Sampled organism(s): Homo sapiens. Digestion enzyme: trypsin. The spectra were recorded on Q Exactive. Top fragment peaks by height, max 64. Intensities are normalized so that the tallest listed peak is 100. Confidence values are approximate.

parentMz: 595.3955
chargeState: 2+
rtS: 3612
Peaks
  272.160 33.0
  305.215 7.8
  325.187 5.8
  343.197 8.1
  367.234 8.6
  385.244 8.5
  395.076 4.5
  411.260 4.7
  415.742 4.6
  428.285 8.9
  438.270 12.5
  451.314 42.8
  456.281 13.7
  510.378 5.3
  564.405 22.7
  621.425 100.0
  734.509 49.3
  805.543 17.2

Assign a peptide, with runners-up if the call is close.
SALLALGLK[TMTpro]
P(correct): 99%

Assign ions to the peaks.
451.314: y(1), 564.405: y(2), 621.425: y(3), 734.509: y(4), 805.543: y(5), 272.160: b(3), 385.244: b(4), 456.281: b(5), 367.234: b(4)-H2O, 438.270: b(5)-H2O, 428.285: a(5), 305.215: tag ion

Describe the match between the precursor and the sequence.
Theory gives m/z 595.3956; the error is then -0.2 ppm.